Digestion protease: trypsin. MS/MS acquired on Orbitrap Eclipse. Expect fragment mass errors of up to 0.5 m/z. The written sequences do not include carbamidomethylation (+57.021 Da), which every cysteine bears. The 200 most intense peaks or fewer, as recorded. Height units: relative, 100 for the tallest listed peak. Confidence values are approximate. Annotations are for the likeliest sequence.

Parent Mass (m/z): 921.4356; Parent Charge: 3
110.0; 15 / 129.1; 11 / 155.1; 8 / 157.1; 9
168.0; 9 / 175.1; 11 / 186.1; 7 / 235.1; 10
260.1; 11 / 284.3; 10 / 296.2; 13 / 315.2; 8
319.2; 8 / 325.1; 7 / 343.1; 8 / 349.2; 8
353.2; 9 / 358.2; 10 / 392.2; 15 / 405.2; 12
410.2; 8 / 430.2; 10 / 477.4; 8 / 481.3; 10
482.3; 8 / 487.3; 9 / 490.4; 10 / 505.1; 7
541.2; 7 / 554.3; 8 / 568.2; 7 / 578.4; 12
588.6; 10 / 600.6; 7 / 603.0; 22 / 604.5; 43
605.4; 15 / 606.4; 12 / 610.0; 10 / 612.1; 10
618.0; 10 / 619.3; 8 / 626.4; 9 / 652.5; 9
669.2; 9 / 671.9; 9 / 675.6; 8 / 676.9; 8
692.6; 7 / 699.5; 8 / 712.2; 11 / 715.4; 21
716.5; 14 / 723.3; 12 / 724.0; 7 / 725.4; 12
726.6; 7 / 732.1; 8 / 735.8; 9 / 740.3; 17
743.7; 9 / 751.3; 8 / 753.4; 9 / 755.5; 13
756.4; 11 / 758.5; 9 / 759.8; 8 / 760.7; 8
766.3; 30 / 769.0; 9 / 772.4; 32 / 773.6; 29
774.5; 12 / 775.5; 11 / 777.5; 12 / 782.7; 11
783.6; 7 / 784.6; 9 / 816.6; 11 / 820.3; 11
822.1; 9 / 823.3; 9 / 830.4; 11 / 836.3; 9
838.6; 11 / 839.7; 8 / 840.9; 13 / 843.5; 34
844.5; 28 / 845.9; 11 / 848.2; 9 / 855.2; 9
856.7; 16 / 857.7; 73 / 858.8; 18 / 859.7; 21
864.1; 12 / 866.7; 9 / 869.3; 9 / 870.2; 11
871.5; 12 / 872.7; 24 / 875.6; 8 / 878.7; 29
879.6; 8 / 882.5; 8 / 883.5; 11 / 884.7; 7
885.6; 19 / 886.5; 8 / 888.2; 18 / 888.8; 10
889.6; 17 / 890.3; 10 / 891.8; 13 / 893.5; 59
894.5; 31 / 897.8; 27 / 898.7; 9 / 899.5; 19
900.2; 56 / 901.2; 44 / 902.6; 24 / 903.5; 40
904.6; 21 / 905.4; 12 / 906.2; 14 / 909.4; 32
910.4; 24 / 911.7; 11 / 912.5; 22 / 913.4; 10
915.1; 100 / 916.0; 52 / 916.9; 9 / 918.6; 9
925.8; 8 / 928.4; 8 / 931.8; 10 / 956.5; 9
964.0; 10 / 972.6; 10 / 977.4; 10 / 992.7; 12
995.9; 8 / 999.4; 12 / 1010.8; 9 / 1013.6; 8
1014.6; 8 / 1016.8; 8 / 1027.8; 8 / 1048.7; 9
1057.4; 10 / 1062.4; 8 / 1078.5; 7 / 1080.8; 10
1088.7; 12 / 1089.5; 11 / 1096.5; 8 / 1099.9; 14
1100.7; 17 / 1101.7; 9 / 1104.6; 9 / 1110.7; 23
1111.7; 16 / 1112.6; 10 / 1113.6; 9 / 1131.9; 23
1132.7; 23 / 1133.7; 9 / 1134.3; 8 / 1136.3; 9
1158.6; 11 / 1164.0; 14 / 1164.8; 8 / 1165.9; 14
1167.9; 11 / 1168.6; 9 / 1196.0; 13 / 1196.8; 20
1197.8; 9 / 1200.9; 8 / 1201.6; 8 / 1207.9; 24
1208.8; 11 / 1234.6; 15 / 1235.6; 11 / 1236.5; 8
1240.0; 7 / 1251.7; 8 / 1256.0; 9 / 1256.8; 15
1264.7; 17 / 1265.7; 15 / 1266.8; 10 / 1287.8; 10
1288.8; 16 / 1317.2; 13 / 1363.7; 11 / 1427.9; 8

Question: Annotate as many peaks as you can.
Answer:
immonium H: 110.0
y1: 175.1
b3: 296.2
y3: 349.2
y4: 477.4
b11++: 568.2
y5: 578.4
b12++: 612.1
y6: 715.4
b16++ or b23-H2O+++: 857.7
y18++: 1080.8
b21++: 1207.9

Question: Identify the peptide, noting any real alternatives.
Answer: GTHHGLLANPHSIYSEM[+15.9949]WHTQSSR [99%]

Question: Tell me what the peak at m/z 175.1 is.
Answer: m/z 175.1 is y1: the last residue (R), charge 1+.

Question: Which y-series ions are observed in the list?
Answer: y1, y3, y4, y5, y6 and y18.